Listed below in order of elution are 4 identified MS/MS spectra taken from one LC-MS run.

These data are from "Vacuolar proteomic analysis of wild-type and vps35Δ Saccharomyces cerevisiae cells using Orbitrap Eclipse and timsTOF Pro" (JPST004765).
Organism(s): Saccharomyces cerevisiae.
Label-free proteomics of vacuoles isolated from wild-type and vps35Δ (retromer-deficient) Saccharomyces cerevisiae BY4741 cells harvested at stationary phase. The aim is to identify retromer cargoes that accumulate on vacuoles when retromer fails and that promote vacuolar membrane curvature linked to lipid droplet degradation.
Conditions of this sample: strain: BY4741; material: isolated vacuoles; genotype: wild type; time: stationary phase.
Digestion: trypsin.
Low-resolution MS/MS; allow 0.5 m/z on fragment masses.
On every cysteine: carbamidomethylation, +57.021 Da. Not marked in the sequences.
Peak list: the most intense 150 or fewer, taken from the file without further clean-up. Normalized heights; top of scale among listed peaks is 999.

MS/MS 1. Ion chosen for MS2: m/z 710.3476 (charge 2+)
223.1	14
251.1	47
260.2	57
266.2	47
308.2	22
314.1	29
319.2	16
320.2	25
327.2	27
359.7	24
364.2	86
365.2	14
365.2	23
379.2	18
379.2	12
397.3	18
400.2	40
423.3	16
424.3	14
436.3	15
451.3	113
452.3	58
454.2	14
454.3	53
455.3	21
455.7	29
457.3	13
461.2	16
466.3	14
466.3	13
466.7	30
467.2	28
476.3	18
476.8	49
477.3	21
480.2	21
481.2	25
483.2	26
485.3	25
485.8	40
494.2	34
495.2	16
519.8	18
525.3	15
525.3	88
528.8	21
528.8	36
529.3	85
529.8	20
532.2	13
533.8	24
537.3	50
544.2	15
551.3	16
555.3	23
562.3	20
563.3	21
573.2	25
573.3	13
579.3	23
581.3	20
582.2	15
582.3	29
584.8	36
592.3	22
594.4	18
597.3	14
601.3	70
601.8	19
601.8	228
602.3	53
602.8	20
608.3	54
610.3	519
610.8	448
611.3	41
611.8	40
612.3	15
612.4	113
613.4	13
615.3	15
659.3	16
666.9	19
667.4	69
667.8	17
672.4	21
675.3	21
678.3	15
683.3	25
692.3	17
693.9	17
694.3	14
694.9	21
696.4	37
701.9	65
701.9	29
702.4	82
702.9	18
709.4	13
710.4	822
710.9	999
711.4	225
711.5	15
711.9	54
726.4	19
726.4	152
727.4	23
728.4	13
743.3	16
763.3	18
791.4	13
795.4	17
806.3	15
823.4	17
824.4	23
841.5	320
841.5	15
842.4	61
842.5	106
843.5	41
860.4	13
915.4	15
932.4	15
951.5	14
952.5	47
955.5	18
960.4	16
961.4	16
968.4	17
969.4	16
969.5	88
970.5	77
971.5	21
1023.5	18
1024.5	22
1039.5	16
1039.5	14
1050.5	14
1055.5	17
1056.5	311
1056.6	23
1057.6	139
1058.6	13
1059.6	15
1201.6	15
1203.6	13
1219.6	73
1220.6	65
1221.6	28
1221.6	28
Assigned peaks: 260.2 is y2, 364.2 is b3, 365.2 is b3 iso1, 379.2 is y3-H2O, 397.3 is y3, 423.3 is a4, 436.3 is y4-H2O, 451.3 is b4, 454.3 is y4, 455.3 is y4 iso1, 525.3 is y5, 551.3 is a5, 562.3 is b5-NH3, 579.3 is b5, 594.4 is y6-H2O, 601.3 is y11-H2O²⁺, 610.3 is y11²⁺, 612.4 is y6, 613.4 is y6 iso1, 694.3 is b6, 726.4 is y7, 727.4 is y7 iso1, 791.4 is b7-NH3, 823.4 is y8-H2O, 824.4 is y8-NH3, 841.5 is y8, 951.5 is y9-H2O, 952.5 is y9-NH3, 969.5 is y9, 1023.5 is b10, 1039.5 is y10-NH3, 1056.5 is y10, 1201.6 is y11-H2O, 1219.6 is y11, 1220.6 is y11 iso1
Match: SIYSQDNSAGHIK
Reliability: high
Calculated monoisotopic mass: 1418.6790 Da
Precursor error: +1.2 ppm
Specificity: one end was not made by the enzyme
Order not fixed by the main ion series: S1-I2, I12-K13

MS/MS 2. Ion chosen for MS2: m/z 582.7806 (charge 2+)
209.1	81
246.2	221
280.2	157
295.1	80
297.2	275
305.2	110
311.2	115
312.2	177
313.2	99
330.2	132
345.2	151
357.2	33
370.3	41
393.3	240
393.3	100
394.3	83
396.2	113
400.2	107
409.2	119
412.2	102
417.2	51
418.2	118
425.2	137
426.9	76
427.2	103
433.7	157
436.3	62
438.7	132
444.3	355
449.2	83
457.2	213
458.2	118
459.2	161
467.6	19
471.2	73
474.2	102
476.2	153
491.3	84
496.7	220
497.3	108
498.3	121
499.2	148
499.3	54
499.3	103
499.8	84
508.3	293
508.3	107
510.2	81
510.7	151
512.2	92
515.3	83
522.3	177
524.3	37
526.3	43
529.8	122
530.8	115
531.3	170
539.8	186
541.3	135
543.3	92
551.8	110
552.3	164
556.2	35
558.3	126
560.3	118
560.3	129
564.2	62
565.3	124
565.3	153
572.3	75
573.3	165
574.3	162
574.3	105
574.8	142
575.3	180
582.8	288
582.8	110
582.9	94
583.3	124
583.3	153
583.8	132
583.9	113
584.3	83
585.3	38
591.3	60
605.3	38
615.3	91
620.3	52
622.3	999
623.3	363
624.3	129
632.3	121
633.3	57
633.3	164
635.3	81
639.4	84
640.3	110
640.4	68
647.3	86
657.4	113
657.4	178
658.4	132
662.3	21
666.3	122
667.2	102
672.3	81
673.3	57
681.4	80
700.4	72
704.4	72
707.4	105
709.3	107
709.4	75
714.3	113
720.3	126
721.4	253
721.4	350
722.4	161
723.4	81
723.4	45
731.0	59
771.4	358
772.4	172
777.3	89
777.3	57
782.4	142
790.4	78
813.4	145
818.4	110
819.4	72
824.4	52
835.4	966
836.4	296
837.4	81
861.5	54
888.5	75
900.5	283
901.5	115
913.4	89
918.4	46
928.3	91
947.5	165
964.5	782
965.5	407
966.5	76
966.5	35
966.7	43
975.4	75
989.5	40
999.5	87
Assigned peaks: 246.2 is y2, 312.2 is b3-H2O, 330.2 is b3, 393.3 is y3, 427.2 is b4-NH3, 444.3 is b4, 491.3 is y4-NH3, 508.3 is y4, 526.3 is b5-NH3, 543.3 is b5, 605.3 is y5-NH3, 622.3 is y5, 623.3 is y5 iso1, 639.4 is b6-H2O, 640.3 is b6-NH3, 657.4 is b6, 704.4 is y6-NH3, 721.4 is y6, 722.4 is y6 iso1, 835.4 is y7, 836.4 is y7 iso1, 964.5 is y8, 965.5 is y8 iso1
Match: SLENVNDM[Oxidation]VK
Reliability: high
Calculated monoisotopic mass: 1163.5492 Da
Precursor error: -2.2 ppm
Specificity: one end was not made by the enzyme
Order not fixed by the main ion series: S1-L2, V9-K10

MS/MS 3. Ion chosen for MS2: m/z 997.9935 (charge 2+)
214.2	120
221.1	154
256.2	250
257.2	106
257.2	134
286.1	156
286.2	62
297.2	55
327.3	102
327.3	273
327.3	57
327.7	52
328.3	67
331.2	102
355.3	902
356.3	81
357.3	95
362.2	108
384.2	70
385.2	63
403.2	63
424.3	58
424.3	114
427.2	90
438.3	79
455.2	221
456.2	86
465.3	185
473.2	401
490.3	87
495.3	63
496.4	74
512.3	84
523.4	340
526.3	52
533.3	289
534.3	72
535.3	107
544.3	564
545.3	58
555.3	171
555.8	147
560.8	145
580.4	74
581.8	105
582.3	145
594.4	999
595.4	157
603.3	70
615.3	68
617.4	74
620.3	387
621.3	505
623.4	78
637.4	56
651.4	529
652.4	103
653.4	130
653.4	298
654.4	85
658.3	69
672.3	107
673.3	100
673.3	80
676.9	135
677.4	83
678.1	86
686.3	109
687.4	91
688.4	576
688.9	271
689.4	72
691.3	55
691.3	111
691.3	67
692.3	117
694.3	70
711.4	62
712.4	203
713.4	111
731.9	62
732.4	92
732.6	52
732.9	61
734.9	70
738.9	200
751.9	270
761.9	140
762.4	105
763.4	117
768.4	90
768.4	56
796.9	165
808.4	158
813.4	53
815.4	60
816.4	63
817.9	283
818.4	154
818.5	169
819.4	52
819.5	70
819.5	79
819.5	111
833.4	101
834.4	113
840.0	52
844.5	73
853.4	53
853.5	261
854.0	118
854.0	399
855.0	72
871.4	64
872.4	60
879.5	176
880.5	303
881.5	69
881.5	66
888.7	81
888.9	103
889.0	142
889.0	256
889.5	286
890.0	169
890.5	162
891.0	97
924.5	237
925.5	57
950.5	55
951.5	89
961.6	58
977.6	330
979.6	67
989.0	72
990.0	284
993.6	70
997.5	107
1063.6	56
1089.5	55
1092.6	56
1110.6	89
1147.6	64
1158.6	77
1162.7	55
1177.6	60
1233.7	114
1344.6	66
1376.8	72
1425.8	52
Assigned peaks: 256.2 is b3, 327.3 is a4, 355.3 is b4, 356.3 is b4 iso1, 424.3 is a5, 495.3 is a6, 523.4 is b6, 533.3 is y6, 534.3 is y6 iso1, 594.4 is b7, 595.4 is b7 iso1, 620.3 is y7, 623.4 is a8, 651.4 is b8, 652.4 is b8 iso1, 691.3 is y8, 762.4 is y9, 815.4 is y10-H2O, 819.5 is b10, 833.4 is y10, 961.6 is y12, 977.6 is b12, 989.0 is prec-H2O²⁺, 1089.5 is y14, 1158.6 is y15-H2O, 1162.7 is b15, 1233.7 is b16, 1344.6 is y17
Match: LAAVPAAGPASAGGAAAASGDAAAE
Reliability: high
Calculated monoisotopic mass: 1993.9705 Da
Precursor error: +1.0 ppm
Specificity: one end was not made by the enzyme
Order not fixed by the main ion series: L1-A3, P5-A6, P9-A10, G14-A15, G20-E25

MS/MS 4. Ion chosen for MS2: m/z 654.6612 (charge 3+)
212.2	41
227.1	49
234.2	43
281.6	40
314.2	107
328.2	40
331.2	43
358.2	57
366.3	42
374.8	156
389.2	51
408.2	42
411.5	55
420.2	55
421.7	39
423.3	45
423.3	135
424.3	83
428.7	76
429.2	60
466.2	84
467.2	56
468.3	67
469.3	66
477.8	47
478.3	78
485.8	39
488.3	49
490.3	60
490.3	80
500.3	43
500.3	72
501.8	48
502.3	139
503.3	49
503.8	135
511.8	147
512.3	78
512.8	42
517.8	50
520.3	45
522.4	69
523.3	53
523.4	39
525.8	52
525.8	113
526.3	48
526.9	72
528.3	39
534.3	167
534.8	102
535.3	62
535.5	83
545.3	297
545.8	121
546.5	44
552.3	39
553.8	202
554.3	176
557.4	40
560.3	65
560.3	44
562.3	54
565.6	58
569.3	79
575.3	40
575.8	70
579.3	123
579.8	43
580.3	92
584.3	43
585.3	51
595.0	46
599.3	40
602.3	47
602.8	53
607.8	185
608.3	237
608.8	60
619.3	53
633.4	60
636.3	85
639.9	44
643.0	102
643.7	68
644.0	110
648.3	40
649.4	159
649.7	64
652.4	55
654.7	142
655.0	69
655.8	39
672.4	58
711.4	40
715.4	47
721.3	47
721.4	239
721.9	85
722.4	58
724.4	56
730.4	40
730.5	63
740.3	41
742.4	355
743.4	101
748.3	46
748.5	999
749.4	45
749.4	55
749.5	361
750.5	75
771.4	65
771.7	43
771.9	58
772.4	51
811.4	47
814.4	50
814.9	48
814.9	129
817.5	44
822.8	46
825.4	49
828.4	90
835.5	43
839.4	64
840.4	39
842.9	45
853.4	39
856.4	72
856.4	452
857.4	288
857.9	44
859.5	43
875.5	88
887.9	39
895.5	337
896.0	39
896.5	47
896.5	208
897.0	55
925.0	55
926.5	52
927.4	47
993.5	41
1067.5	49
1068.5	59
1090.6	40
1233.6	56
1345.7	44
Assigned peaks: 374.8 is y6²⁺, 423.3 is y3, 466.2 is b4, 522.4 is y4, 534.3 is b9²⁺, 553.8 is y9²⁺, 579.3 is b5, 607.8 is b10²⁺, 633.4 is y5-H2O, 724.4 is b6-H2O, 730.5 is y6-H2O, 742.4 is b6, 743.4 is b6 iso1, 748.5 is y6, 749.4 is y6 iso1, 828.4 is a7, 856.4 is b7, 857.4 is b7 iso1, 895.5 is y7, 1067.5 is b9
Match: DVNHLYNPNFPEVYLK
Reliability: high
Calculated monoisotopic mass: 1960.9683 Da
Precursor error: -3.3 ppm
Specificity: one end was not made by the enzyme
Order not fixed by the main ion series: D1-H4, P8-N9, P11-E12, Y14-K16